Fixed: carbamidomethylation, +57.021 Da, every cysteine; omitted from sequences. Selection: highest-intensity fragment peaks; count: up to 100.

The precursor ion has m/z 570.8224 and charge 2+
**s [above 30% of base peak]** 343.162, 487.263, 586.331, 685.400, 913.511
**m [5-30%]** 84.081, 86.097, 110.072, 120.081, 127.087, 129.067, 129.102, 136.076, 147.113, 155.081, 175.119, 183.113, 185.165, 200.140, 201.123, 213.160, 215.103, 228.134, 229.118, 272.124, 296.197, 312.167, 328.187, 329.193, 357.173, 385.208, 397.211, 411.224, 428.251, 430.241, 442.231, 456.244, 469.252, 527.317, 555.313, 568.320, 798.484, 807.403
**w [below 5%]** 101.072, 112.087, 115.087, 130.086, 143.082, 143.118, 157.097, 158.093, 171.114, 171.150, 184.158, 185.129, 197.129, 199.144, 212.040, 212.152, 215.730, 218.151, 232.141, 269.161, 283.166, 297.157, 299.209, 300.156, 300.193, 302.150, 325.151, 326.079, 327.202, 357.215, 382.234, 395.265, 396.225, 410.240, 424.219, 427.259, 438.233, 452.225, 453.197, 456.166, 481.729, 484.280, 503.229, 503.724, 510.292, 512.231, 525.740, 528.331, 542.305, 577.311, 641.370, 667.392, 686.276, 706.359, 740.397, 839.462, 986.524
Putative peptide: AGVDIVVGTPGR 0.99
Modified residues: none
Chemical formula: C49H85N15O16
Intensity explained: 78%
Backbone bonds with an ion: 10 of 11
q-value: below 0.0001
Protein: RNA helicase (rhlE, Q0RCZ1)
Location: 101-112
Protein's organism: Frankia alni
Order not fixed by the main ion series: A1-G2
Explained peaks: 175.12 y1 | 232.14 y2 | 329.19 y3 | 430.24 y4 | 487.26 y5 | 586.33 y6 | 685.40 y7 | 798.48 y8 | 913.51 y9 | 129.07 b2 | 228.13 b3 | 343.16 b4 | 456.24 b5 | 555.31 b6 | 158.09 y1-NH3 | 312.17 y3-NH3 | 469.25 y5-H2O | 568.32 y6-H2O | 667.39 y7-H2O | 325.15 b4-H2O | 438.23 b5-H2O | 101.07 a2 | 200.14 a3 | 428.25 a5 | 527.32 a6 | 127.09 internal PG-CO | 129.10 internal GV-CO | 155.08 internal PG | 157.10 internal GV | 171.15 internal VV-CO | 185.17 internal IV-CO | 199.14 internal VV | 201.12 internal DI-CO | 213.16 internal IV | 215.10 internal VD | 229.12 internal DI | 272.12 internal GVD | 328.19 internal VDI | 357.22 internal VVGT | 385.21 internal GVDI | 427.26 internal VDIV | 86.10 L/I immonium | 112.09 R-NH3 immonium

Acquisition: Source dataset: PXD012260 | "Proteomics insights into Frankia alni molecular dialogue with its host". This one is from Frankia alni ACN14a. Sample conditions: strain: ACN14a. Protease: trypsin. Spectra from Q Exactive.